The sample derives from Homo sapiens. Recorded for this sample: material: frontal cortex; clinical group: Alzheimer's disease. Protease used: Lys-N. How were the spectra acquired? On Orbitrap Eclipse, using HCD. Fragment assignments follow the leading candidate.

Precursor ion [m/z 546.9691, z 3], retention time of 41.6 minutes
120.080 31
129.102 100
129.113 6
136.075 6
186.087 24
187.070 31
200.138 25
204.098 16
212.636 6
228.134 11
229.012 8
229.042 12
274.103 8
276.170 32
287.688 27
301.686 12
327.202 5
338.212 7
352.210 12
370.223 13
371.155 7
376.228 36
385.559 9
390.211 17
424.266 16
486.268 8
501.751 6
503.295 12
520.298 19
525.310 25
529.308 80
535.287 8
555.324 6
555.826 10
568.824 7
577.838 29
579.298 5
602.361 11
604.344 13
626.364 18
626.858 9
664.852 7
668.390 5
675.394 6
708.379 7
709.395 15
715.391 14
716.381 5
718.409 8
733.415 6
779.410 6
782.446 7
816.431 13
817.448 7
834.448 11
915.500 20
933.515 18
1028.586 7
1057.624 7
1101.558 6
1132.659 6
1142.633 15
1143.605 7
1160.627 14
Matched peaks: 204.098 is y2 +QG, 276.170 is b2 +FK, 390.211 is b3 +N, 503.295 is b4 +I, 602.361 is b5 +V, 301.686 is b5²⁺, 352.210 is b6²⁺ +T, 1057.624 is b9 +PRT, 529.308 is b9²⁺, 577.838 is b10²⁺ +P, 626.364 is b11²⁺ +P, 718.409 is b13²⁺ +PS, 782.446 is b14²⁺ +Q, 186.087 is y2-H2O, 187.070 is y2-NH3, 274.103 is y3-NH3, 371.155 is y4-NH3, 486.268 is b4-NH3, 520.298 is b9-H2O²⁺, 568.824 is b10-H2O²⁺, 709.395 is b13-H2O²⁺, 200.138 is internal NI-CO, 228.134 is internal NI, 327.202 is internal NIV, 120.080 is immonium F, 129.113 is immonium R
Potential peptides:
* FKNIVTPRTPPPSQG (confident)
Precursor mass error: -2.1 ppm
Intensity explained: 48%
Backbone bonds with an ion: 10 of 14
Measured neutral mass: 1637.885 Da
Cleavage: one end was not made by the enzyme
Order not fixed by the main ion series: F1-K2, P7-T9, P12-S13